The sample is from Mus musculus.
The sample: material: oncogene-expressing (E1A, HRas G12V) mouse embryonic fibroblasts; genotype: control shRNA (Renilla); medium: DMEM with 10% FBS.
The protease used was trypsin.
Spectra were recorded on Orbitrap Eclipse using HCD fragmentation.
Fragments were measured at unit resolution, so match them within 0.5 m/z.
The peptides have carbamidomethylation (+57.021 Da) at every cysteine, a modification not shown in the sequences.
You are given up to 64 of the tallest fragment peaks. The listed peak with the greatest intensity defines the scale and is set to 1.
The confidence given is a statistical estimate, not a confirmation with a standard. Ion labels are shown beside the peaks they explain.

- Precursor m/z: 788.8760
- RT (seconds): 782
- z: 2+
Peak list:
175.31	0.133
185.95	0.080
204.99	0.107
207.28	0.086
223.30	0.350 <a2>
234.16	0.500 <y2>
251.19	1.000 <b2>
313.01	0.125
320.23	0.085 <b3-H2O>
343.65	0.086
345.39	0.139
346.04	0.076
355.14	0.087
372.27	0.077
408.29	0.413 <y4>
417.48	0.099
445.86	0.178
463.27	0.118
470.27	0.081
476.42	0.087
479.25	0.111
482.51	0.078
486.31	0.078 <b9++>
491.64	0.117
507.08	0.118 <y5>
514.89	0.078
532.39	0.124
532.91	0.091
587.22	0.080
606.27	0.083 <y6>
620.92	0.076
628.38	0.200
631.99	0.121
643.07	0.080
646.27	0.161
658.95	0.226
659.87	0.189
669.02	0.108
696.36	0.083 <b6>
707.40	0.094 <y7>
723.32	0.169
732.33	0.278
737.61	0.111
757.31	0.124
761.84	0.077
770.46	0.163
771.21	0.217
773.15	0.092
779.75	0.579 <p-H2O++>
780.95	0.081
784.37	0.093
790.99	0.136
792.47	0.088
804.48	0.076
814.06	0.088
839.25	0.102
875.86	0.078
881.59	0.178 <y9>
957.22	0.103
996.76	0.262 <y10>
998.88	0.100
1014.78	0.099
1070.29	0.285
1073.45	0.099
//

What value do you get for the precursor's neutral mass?
Evaluating 2 × (m/z − 1.00728) gives 1575.737 Da.

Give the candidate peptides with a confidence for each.
1) LHSQDDSSTVVSSSK (confidence 0.99)

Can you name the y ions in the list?
y2, y4, y5, y6, y7, y9 and y10.

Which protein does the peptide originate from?
Bromodomain PHD finger transcription factor (Bptf, A2A654), residues 1364 to 1378.